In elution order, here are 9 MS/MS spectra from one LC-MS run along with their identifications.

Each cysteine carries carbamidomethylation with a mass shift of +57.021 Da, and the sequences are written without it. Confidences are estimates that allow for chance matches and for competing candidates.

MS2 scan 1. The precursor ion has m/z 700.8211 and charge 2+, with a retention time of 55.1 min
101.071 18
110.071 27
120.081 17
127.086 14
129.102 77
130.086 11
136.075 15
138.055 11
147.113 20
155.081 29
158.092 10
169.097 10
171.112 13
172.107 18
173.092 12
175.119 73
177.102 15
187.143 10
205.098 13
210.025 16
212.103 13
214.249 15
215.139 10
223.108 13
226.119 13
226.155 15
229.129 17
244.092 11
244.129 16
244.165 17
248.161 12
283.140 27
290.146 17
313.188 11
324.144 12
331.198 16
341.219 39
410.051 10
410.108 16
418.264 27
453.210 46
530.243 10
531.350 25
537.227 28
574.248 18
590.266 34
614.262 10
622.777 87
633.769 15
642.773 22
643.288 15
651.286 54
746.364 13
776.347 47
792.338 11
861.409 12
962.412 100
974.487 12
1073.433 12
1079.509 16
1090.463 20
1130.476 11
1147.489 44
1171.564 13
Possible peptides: {"VGPGQGEWHYDR": "99%"}
Monoisotopic mass: 1399.6269 Da
Error: +0.5 ppm
Cleavages seen: 10 of 11
Measured neutral mass: 1399.628 Da
What each peak is: 962.412 y7 | 622.777 y10^2 | 129.102 a2 | 175.119 y1 | 651.286 y11^2 | 776.347 y5 | 453.210 y3 | 1147.489 y9 | 590.266 y4 | 155.081 internal GP | 537.227 y8-NH3^2 | 110.071 immonium H | 283.140 internal PGQ | 642.773 y11-NH3^2 | 1090.463 y8 | 101.071 immonium Q | 574.248 y9^2 | 290.146 y2 | 136.075 immonium Y | 226.155 a3 | 127.086 internal GP-CO | 212.103 internal GPG | 1073.433 y8-NH3 | 324.144 internal WH | 158.092 y1-NH3 | 614.262 y10-NH3^2

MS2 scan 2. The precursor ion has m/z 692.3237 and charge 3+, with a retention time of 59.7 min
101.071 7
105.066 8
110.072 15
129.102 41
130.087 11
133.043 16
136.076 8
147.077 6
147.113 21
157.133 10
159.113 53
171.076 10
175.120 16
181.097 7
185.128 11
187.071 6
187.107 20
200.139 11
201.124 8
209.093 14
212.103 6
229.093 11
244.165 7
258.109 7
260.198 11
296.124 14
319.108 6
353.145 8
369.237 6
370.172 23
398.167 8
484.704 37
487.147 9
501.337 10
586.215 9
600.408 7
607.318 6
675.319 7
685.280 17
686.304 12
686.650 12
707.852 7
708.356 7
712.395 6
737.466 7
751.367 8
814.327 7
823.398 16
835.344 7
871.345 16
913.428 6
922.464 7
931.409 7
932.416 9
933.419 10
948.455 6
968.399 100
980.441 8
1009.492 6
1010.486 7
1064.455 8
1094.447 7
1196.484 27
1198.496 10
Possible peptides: {"QPSCTSGCEETTHVIQLK": "90%"}
Monoisotopic mass: 2073.9459 Da
Error: +1.6 ppm
Cleavages seen: 7 of 17
Measured neutral mass: 2073.949 Da
What each peak is: 129.102 y1-H2O | 147.113 y1 | 133.043 immonium C(cam) | 110.072 immonium H | 209.093 b2-NH3 | 296.124 b3-NH3 | 686.650 precursor-NH3^3 | 130.087 y1-NH3 | 260.198 y2 | 501.337 y4 | 751.367 y13^2 | 708.356 y12^2+i | 707.852 y12^2 | 737.466 y6 | 101.071 a1 | 835.344 b15-H2O^2 | 600.408 y5 | 369.237 y6^2

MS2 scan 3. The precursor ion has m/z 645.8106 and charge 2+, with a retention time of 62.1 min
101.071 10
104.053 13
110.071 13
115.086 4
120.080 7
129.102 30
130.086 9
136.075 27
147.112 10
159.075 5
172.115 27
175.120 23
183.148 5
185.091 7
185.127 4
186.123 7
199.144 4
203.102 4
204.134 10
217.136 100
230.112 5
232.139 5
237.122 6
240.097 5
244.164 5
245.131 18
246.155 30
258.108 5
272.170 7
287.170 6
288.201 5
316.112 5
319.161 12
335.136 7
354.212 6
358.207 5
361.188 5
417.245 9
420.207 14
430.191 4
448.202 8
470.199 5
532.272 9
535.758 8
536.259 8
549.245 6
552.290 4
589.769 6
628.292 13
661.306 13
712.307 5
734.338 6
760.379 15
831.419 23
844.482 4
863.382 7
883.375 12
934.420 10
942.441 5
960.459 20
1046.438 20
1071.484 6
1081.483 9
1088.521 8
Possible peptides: {"TTQEAVEDLER": "99%"}
Monoisotopic mass: 1289.6099 Da
Error: -2.5 ppm
Cleavages seen: 7 of 10
Measured neutral mass: 1289.607 Da
What each peak is: 831.419 y7 | 175.120 y1 | 960.459 y8 | 760.379 y6 | 101.071 immonium Q | 417.245 y3 | 532.272 y4 | 536.259 y9-H2O^2+i | 1088.521 y9 | 535.758 y9-H2O^2 | 185.091 b2-H2O | 1071.484 y9-NH3 | 203.102 b2 | 430.191 internal TQEA

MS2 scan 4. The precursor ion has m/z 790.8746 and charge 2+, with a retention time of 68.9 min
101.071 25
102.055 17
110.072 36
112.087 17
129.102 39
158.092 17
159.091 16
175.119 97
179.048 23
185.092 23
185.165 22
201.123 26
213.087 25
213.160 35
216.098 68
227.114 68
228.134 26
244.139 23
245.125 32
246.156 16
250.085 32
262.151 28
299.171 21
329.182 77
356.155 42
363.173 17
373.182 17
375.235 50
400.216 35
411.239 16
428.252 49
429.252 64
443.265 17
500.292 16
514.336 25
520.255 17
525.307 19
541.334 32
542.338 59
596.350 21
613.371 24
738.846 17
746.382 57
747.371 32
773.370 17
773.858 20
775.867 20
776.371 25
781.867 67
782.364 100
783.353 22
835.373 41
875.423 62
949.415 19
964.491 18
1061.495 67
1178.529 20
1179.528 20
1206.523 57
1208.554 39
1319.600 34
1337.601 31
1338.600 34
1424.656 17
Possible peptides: {"SREFWENQEISR": "99%"}
Monoisotopic mass: 1579.7379 Da
Error: -2.1 ppm
Cleavages seen: 10 of 11
Measured neutral mass: 1579.735 Da
What each peak is: 782.364 precursor-NH3^2 | 175.119 y1 | 227.114 b2-NH3 | 1061.495 y8 | 781.867 precursor-H2O^2 | 875.423 y7 | 746.382 y6 | 1206.523 b9 | 375.235 y3 | 356.155 b3-NH3 | 835.373 b6 | 1208.554 y9 | 1338.600 y10+i | 1319.600 b10 | 245.125 y2-NH3 | 747.371 y11^2 | 1337.601 y10 | 262.151 y2 | 201.123 internal IS | 101.071 immonium Q | 244.139 b2 | 1179.528 a9+i | 1178.529 a9 | 949.415 b7 | 158.092 y1-NH3 | 738.846 y11-NH3^2 | 112.087 immonium R-NH3 | 520.255 b4 | 373.182 b3 | 102.055 immonium E | 159.091 immonium W

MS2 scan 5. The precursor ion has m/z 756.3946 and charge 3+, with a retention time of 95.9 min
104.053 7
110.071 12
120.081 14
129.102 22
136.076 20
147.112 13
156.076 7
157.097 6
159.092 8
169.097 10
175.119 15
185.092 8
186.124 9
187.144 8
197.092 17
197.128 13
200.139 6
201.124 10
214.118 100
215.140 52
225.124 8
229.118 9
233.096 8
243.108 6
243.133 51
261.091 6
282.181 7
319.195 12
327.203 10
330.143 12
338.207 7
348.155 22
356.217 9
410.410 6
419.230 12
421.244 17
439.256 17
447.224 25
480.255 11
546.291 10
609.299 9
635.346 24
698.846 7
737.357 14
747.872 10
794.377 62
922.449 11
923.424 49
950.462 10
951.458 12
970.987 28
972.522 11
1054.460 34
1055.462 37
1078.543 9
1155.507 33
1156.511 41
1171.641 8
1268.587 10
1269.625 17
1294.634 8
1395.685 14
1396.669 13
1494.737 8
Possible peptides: {"VNLPSYVVTTDKDMQGSITAK": "99%"}
Monoisotopic mass: 2266.1515 Da
Error: +4.6 ppm
Cleavages seen: 10 of 20
Measured neutral mass: 2266.162 Da
What each peak is: 214.118 b2 | 970.987 y18^2 | 447.224 internal PSYV | 348.155 internal PSY | 129.102 y1-H2O | 136.076 immonium Y | 197.092 b2-NH3 | 1395.685 y13 | 147.112 y1 | 330.143 internal PSY-H2O | 319.195 y3 | 922.449 y17^2 | 747.872 y14^2 | 201.124 y2-NH3 | 950.462 y9 | 546.291 internal PSYVV | 327.203 b3 | 1078.543 y10 | 186.124 a2 | 1294.634 y12 | 1494.737 y14 | 104.053 immonium M | 200.139 y2-H2O

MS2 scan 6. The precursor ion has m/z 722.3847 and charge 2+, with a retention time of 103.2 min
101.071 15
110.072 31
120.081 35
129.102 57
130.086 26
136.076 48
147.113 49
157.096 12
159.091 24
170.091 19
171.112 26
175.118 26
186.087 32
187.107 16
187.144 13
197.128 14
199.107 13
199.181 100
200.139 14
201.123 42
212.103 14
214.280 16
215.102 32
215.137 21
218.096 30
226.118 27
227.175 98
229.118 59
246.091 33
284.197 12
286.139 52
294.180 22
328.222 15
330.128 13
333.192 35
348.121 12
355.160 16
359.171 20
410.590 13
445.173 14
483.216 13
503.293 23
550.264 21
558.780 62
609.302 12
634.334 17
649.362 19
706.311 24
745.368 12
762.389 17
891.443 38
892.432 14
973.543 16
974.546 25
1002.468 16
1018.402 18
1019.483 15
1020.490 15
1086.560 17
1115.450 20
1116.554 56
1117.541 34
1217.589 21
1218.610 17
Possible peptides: {"ILTPQEQMGLWK": "99%"}
Monoisotopic mass: 1442.7592 Da
Error: -3.0 ppm
Cleavages seen: 9 of 11
Measured neutral mass: 1442.755 Da
What each peak is: 199.181 a2 | 227.175 b2 | 558.780 y9^2 | 129.102 y1-H2O | 1116.554 y9 | 147.113 y1 | 891.443 y7 | 333.192 y2 | 130.086 y1-NH3 | 159.091 immonium W | 503.293 y4 | 1217.589 y10 | 550.264 y9-NH3^2 | 634.334 y5 | 762.389 y6 | 1002.468 y8-NH3 | 355.160 internal PQE | 101.071 immonium Q | 1020.490 y8+i | 328.222 b3 | 1019.483 y8 | 483.216 internal PQEQ | 745.368 y6-NH3 | 609.302 y10^2

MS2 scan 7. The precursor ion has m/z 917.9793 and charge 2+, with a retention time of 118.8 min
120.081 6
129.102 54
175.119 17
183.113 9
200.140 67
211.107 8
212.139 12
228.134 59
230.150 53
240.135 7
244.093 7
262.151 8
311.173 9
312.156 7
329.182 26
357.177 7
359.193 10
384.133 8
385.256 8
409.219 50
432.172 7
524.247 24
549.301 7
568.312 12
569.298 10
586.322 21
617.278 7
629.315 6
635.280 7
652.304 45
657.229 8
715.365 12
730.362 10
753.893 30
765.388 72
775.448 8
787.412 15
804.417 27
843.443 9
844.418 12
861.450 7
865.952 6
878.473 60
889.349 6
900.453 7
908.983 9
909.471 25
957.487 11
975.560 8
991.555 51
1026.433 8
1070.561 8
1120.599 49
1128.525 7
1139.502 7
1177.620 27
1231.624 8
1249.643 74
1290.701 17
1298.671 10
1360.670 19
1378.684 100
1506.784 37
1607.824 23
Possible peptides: {"NLTKEEELLLQDFSR": "99%"}
Monoisotopic mass: 1833.9472 Da
Error: -1.7 ppm
Cleavages seen: 13 of 14
Measured neutral mass: 1833.944 Da
What each peak is: 1378.684 y11 | 1249.643 y10 | 765.388 y6 | 200.140 a2 | 878.473 y7 | 228.134 b2 | 230.150 internal TK | 991.555 y8 | 409.219 y3 | 1120.599 y9 | 652.304 y5 | 1506.784 y12 | 753.893 y12^2 | 804.417 y13^2 | 329.182 b3 | 909.471 precursor-NH3^2 | 524.247 y4 | 1607.824 y13 | 586.322 b5 | 1360.670 y11-H2O | 175.119 y1 | 787.412 b13^2 | 212.139 internal TK-H2O | 715.365 b6 | 568.312 b5-H2O | 957.487 b8 | 359.193 internal TKE | 569.298 b5-NH3 | 908.983 precursor-H2O^2 | 311.173 b3-H2O | 211.107 b2-NH3 | 262.151 y2 | 1231.624 y10-H2O | 244.093 internal QD | 312.156 b3-NH3 | 635.280 y5-NH3 | 861.450 y7-NH3 | 357.177 internal LQD | 120.081 immonium F

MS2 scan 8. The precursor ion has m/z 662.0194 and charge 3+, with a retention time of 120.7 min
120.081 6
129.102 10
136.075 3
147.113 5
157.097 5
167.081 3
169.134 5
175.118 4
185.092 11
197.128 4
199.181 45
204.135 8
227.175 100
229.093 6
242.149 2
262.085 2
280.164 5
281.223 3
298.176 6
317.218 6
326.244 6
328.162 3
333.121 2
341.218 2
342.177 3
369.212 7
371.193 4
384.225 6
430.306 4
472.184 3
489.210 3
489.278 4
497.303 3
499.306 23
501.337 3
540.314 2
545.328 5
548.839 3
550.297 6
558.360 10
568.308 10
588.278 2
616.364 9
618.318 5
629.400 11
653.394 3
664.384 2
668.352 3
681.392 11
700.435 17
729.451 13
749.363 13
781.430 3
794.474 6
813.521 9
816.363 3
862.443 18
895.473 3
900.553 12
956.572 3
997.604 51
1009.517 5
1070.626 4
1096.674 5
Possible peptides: {"FLGHNVLNNILMETNVR": "90%"}
Monoisotopic mass: 1983.0360 Da
Error: +0.2 ppm
Cleavages seen: 9 of 16
Measured neutral mass: 1983.036 Da
What each peak is: 862.443 y7 | 749.363 y6 | 120.081 immonium F | 618.318 y5 | 1009.517 b9 | 489.278 y4 | 175.118 y1 | 895.473 b8 | 668.352 b6 | 781.430 b7
Probably co-isolated: ILVPSIAAGAIIGK, charge 2, m/z 661.92; its peaks: 147.113 y1 | 204.135 y2 | 227.175 b2 | 317.218 y3 | 326.244 b3 | 501.337 y5 | 558.360 y6 | 629.400 y7 | 700.435 y8 | 813.521 y9 | 900.553 y10 | 997.604 y11 | 1096.674 y12

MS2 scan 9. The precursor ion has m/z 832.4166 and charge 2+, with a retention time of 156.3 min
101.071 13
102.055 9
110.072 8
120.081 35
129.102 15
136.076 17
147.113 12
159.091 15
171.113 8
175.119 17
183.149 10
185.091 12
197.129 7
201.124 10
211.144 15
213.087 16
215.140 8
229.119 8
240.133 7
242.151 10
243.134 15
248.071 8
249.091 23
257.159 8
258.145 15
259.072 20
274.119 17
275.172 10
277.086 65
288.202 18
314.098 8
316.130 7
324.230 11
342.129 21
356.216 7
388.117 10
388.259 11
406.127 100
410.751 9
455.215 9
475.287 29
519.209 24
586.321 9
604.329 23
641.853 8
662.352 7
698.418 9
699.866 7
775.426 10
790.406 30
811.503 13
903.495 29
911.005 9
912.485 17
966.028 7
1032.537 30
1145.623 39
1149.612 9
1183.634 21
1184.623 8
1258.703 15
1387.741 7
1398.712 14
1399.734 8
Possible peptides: {"M(ox)EEILELWESLQK": "99%"}
Monoisotopic mass: 1662.8175 Da
Error: +0.7 ppm
Cleavages seen: 11 of 12
Measured neutral mass: 1662.819 Da
What each peak is: 406.127 b3 | 277.086 b2 | 1145.623 y9 | 790.406 y6 | 1032.537 y8 | 903.495 y7 | 475.287 y4 | 519.209 b4 | 604.329 y5 | 249.091 a2 | 342.129 b3-CH4SO | 259.072 b2-H2O | 213.087 b2-CH4SO | 159.091 immonium W | 243.134 internal EI | 1258.703 y10 | 129.102 y1-H2O | 258.145 y2-NH3 | 101.071 immonium Q | 147.113 y1 | 388.259 y3 | 275.172 y2 | 242.151 internal LQ | 388.117 b3-H2O | 201.124 internal SL | 586.321 y5-H2O | 455.215 b4-CH4SO | 102.055 immonium E | 257.159 y2-H2O | 215.140 internal EI-CO | 316.130 internal WE | 1387.741 y11 | 356.216 internal EIL

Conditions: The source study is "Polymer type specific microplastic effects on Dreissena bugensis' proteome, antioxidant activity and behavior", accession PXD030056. This one is from Dreissena rostriformis bugensis. Digestion was done with trypsin. Recorded on Q Exactive HF-X.